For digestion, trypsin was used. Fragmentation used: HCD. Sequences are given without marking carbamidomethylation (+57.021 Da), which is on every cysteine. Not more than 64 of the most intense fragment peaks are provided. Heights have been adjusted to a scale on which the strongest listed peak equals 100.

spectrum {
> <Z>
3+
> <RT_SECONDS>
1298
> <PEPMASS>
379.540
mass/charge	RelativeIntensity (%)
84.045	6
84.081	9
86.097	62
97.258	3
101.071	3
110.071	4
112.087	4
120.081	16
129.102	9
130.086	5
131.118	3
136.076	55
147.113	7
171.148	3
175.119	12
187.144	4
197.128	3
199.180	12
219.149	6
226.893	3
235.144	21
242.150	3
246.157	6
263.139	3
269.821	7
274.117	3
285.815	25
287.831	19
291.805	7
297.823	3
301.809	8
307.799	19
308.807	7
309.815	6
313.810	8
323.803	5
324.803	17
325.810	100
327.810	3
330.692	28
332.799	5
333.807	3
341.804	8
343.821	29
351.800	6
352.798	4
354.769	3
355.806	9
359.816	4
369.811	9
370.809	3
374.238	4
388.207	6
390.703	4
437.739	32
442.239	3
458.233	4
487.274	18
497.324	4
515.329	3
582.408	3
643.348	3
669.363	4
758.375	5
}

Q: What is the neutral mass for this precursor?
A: Evaluating 3 × (m/z − 1.00728) gives 1135.598 Da.

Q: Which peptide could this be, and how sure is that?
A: YVVDSLRER, confident

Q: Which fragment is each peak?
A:
m/z 175.119: y1
m/z 330.692: y5++
m/z 388.207: y6++
m/z 437.739: y7++
m/z 487.274: y8++
m/z 263.139: b2
m/z 643.348: y5-NH3
m/z 758.375: y6-NH3
m/z 235.144: a2
m/z 84.045: immonium E-H2O
m/z 86.097: immonium L/I
m/z 112.087: immonium R-NH3
m/z 136.076: immonium Y

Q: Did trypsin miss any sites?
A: 1 missed, following R7.